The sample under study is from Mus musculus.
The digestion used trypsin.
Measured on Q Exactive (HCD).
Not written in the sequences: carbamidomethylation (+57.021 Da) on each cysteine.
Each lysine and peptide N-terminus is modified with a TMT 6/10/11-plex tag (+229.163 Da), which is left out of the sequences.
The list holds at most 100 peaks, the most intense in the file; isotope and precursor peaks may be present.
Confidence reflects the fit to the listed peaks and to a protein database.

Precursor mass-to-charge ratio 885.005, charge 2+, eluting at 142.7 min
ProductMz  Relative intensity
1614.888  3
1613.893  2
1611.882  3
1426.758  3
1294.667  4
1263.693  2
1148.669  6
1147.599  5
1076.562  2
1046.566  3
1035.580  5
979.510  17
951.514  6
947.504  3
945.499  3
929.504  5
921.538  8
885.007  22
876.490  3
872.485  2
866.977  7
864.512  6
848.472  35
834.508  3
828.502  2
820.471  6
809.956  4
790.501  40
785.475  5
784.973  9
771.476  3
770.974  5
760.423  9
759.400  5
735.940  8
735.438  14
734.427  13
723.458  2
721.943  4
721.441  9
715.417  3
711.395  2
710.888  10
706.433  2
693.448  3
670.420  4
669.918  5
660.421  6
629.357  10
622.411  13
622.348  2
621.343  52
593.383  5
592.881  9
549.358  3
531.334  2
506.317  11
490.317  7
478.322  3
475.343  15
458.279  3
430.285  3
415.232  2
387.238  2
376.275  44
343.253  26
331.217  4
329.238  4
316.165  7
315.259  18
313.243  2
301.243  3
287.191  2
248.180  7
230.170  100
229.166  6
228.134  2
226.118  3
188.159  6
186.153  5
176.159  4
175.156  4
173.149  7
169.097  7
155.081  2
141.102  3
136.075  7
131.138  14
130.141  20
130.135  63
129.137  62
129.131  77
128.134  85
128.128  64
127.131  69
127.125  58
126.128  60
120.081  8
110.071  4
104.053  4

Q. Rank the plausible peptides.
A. LYDLNMPAFVK
Est. probability: 99%
Alternatives: none in contention

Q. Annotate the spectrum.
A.
* 376.275 = y(1)
* 475.343 = y(2)
* 622.411 = y(3)
* 693.448 = y(4)
* 790.501 = y(5)
* 921.538 = y(6)
* 1035.580 = y(7)
* 1148.669 = y(8)
* 1263.693 = y(9)
* 1426.758 = y(10)
* 343.253 = b(1)
* 506.317 = b(2)
* 621.343 = b(3)
* 734.427 = b(4)
* 848.472 = b(5)
* 979.510 = b(6)
* 1076.562 = b(7)
* 1147.599 = b(8)
* 1294.667 = b(9)
* 387.238 = y(5)-NH3++
* 315.259 = a(1)
* 478.322 = a(2)
* 706.433 = a(4)
* 820.471 = a(5)
* 951.514 = a(6)
* 876.490 = precursor-NH3++
* 885.007 = precursor++
* 141.102 = internal-PA-CO
* 169.097 = internal-PA
* 228.134 = internal-LN
* 316.165 = internal-PAF
* 415.232 = internal-PAFV
* 104.053 = immonium M
* 120.081 = immonium F
* 136.075 = immonium Y
* 230.170 = tag ion
* 126.128 = reporter
* 127.125 = reporter
* 127.131 = reporter
* 128.128 = reporter
* 128.134 = reporter
* 129.131 = reporter
* 129.137 = reporter
* 130.135 = reporter
* 130.141 = reporter
* 131.138 = reporter
* 622.348 = b(3) M+1

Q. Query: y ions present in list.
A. y1, y2, y3, y4, y5, y6, y7, y8, y9 and y10.

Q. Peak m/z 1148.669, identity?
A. m/z 1148.669 corresponds to y(8), i.e. the last 8 residues (LNMPAFVK), charge 1+.

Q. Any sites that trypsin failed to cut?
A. Count: 0.

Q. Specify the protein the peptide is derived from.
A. SH2/SH3 adapter protein Nck1 (Nck1, Q99M51), residues 104 to 114.